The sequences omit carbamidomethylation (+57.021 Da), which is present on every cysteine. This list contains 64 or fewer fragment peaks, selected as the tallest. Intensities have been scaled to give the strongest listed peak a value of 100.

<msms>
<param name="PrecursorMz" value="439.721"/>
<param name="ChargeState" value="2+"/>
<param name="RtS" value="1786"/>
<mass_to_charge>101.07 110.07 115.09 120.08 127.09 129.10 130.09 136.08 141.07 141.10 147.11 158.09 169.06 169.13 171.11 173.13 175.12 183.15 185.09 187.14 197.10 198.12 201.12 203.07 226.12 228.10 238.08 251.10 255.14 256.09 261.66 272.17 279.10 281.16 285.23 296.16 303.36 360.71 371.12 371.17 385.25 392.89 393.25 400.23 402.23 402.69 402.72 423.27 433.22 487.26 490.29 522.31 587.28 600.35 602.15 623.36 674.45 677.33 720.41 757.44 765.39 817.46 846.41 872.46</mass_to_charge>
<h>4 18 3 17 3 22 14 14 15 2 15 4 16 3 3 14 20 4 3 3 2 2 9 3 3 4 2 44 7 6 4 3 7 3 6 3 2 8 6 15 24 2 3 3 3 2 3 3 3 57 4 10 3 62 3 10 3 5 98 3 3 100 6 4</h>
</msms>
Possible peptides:
1. DYISQPR | almost certain, 99%
PTMs: none; Calculated mass: 877.4294 Da; Protein match: Vacuolar proton pump subunit B (G4LWA8); Residues: 17-23; Precursor neutral mass: 877.427 Da
Peaks accounted for:
ion	m/z
y1	175.12
y2	272.17
y3	400.23
y4	487.26
y5	600.35
b2	279.10
y1-NH3	158.09
y2-NH3	255.14
a2	251.10
imm Q	101.07
imm Y	136.08
Another precursor seems to contribute: ANSDLPPTHPIR, charge 3, m/z 439.90; its peaks: y3 385.25, y4 522.31, y5 623.36, y6 720.41, y7 817.46

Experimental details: The sample under study is from Schistosoma mansoni. Recorded for this sample: material: esophageal fragment of adult worm; time: adult, 45 days after mouse infection. The digest was prepared with trypsin. The data come from Q Exactive HF.